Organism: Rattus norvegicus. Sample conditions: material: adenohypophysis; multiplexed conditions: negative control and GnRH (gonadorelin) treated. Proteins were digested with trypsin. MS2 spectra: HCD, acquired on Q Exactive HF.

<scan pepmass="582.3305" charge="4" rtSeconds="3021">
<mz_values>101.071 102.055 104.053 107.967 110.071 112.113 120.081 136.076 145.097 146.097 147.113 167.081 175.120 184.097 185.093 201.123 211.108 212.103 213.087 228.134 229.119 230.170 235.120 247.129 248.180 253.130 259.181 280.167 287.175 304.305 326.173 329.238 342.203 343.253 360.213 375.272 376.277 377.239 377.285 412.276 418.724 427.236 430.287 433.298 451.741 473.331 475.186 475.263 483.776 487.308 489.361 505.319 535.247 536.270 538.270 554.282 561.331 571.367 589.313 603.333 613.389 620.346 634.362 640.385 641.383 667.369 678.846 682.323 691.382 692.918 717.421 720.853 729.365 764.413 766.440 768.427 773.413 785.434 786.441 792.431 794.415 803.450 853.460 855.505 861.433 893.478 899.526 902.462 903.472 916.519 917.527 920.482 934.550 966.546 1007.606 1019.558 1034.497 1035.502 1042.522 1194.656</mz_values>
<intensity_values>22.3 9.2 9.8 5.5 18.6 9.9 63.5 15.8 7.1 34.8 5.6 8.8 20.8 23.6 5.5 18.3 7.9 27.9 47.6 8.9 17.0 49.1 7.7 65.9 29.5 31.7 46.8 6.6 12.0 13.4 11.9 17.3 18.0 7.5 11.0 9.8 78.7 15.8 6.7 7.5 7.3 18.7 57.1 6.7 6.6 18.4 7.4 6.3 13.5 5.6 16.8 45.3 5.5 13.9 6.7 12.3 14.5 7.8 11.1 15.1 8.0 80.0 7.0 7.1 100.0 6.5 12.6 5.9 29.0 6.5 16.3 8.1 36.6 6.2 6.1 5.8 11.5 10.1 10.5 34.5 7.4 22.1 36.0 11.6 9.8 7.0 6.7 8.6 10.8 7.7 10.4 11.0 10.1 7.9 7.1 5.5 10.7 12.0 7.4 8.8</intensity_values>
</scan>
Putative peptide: [+229.1629]-VTPNPDLLDLVQTADEK[+229.1629] (prob. 99%)
Mods: a TMT 6/10/11-plex tag on the N-terminus and a TMT 6/10/11-plex tag on K17
Bond coverage: 13 of 16
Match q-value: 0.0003
Protein match: Synaptopodin (Synpo, Q9Z327)
Position in protein: 622-638
Residues whose order the peaks leave open: P3-N4, P5-D6, L8-D9
Fragment ions: Q immonium (101.071); E immonium (102.055); whole tag (230.170); int PDL (326.173); b1 (329.238); int DLL (342.203); y1 (376.277); b2-H2O (412.276); b2 (430.287); y6-H2O^2 (451.741); y2-H2O (487.308); y2 (505.319); int PDLLD (554.282); a4 (613.389); y3 (620.346); b4 (641.383); int PDLLDL (667.369); y4 (691.382); y5 (792.431); b6 (853.460); y6 (920.482); b7 (966.546); y7 (1019.558); b9 (1194.656)